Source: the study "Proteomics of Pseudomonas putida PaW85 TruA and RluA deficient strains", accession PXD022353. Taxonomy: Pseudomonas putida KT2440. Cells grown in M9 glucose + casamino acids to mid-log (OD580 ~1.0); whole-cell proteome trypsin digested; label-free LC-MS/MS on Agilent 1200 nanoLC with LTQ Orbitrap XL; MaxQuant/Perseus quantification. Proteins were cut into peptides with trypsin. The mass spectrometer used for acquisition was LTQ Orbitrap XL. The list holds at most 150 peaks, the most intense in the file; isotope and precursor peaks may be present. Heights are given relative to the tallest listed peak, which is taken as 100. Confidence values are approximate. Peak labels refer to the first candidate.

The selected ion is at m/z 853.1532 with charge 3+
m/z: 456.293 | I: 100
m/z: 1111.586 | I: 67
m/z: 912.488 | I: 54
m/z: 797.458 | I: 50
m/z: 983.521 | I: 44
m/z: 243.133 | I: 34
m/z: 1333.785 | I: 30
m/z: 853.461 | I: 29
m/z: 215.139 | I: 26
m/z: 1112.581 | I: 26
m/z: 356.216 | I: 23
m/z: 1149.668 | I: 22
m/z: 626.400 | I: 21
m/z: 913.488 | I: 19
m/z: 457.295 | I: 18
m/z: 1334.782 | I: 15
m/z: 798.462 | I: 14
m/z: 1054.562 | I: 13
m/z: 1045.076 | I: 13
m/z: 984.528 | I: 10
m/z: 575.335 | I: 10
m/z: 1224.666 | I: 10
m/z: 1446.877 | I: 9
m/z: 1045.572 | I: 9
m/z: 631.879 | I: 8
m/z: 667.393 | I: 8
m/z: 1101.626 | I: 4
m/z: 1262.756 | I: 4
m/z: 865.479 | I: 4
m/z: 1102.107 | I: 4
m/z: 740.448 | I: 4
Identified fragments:
- 456.29: y4
- 626.40: y6 +GL
- 740.45: y7 +N
- 797.46: y8 +G
- 912.49: y9 +D
- 983.52: y10 +A
- 1054.56: y11 +A
- 1111.59: y12 +G
- 1224.67: y13 +L
- 1045.08: y21++
- 1101.63: y22++ +L
- 243.13: b2 +EI
- 356.22: b3 +I
- 1149.67: b10
- 575.34: b10++
- 1262.76: b11 +I
- 631.88: b11++
- 1333.79: b12 +A
- 667.39: b12++
- 1446.88: b13 +L
- 215.14: a2
- 457.30: y4 13C
- 798.46: y8 13C
- 913.49: y9 13C
- 984.53: y10 13C
- 1045.57: y21++ 13C
- 1112.58: y12 13C
- 1334.78: b12 13C
Match: EIILGIRPEQIALGAADGNGLPAIR (0.99)
Modifications: none
Monoisotopic mass: 2556.4388 Da
Mass error: -0.4 ppm
Intensity explained: 95%
Cleavages seen: 14 of 24
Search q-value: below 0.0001
Protein: Mannose/glucose ABC transporter-ATP binding subunit (gtsD, Q88P35)
Location: 281-305
Taxon: Pseudomonas putida
Measured neutral mass: 2556.438 Da